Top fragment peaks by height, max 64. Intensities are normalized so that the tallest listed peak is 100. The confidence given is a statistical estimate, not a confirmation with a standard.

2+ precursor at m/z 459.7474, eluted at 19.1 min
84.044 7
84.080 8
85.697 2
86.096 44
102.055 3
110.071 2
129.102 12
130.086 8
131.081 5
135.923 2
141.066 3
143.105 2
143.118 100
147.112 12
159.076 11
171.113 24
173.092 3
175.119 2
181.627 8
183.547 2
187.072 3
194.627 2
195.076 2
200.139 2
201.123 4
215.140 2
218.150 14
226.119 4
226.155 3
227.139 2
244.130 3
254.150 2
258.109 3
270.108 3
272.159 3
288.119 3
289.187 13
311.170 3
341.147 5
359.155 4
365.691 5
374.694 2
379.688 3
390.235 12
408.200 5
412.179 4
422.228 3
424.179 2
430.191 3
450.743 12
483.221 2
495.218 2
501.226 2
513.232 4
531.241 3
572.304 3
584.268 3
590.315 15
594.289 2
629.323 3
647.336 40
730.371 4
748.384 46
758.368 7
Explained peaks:
- y1 +K, 147.112
- y2 +A, 218.150
- y3 +A, 289.187
- y4 +T, 390.235
- y6 +EA, 590.315
- y7 +G, 647.336
- y8 +T, 748.384
- y8^2, 374.694
- b2 +GL, 171.113
- b3 +T, 272.159
- y1-H2O, 129.102
- y1-NH3, 130.086
- y2-H2O, 200.139
- y2-NH3, 201.123
- y6-H2O, 572.304
- y7-H2O, 629.323
- y8-H2O, 730.371
- y8-H2O^2, 365.691
- y9-H2O^2, 422.228
- b3-H2O, 254.150
- b4-H2O, 311.170
- a2, 143.118
- precursor-H2O^2, 450.743
- TG-CO internal, 131.081
- TG-H2O internal, 141.066
- TG internal, 159.076
- AT internal, 173.092
- GE internal, 187.072
- LT internal, 215.140
- ATA-H2O internal, 226.119
- ATA internal, 244.130
- GEA internal, 258.109
- TGE-H2O internal, 270.108
- TGE internal, 288.119
- TGEA internal, 359.155
- Imm-E-H2O, 84.044
- Imm-K-NH3, 84.080
- Imm-L/I, 86.096
- Imm-E, 102.055
Top candidate: GLTGEATAAK
Conf.: 99%
Alternatives: n/a
Modifications: none | Theoretical neutral mass: 917.4818 Da | Share of listed intensity explained: 85% | Bonds covered: 7 of 9 | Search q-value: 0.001 | Measured neutral mass: 917.480 Da | Residues whose order the peaks leave open: G1-L2, E5-A6

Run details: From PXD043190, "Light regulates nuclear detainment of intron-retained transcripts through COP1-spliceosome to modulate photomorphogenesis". The sample under study is from Arabidopsis thaliana. Peptides were produced with trypsin as the protease. Setup: Orbitrap Fusion, HCD.